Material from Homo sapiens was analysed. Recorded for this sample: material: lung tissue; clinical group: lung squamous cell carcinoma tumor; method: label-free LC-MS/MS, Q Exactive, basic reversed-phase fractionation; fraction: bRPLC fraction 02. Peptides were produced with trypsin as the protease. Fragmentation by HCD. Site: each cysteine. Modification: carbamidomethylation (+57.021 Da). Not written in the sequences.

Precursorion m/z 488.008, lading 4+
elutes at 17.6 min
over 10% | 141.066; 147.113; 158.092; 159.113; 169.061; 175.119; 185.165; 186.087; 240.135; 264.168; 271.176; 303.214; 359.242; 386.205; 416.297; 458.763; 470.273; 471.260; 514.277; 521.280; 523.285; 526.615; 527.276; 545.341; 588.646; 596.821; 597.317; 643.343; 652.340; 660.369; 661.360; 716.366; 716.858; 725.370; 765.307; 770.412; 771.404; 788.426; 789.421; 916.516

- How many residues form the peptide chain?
  It has 16 residues.

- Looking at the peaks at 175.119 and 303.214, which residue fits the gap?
  The gap amounts to 128.095; the matching residue is lysine (K) at residue mass 128.095.

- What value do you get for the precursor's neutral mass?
  Neutral mass = 4 × (m/z − 1.00728) = 1948.003 Da.

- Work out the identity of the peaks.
  158.092 = a2 | 169.061 = b2-NH3 | 175.119 = y1 | 186.087 = b2 | 264.168 = y4-H2O(2+) | 303.214 = y2 | 386.205 = y6-NH3(2+) | 416.297 = y3 | 458.763 = y7(2+) | 514.277 = y8-H2O(2+) | 523.285 = y8(2+) | 526.615 = y12(3+) | 545.341 = y4 | 588.646 = y14(3+) | 596.821 = y9(2+) | 597.317 = y9(2+)+i | 643.343 = y5-NH3 | 652.340 = y10-H2O(2+) | 660.369 = y5 | 716.366 = y11-H2O(2+) | 716.858 = y11-NH3(2+) | 725.370 = y11(2+) | 770.412 = y6-H2O | 771.404 = y6-NH3 | 788.426 = y6 | 789.421 = y12(2+) | 916.516 = y7

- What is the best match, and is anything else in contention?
  ANSVKQEFEKQDELKR - 0.99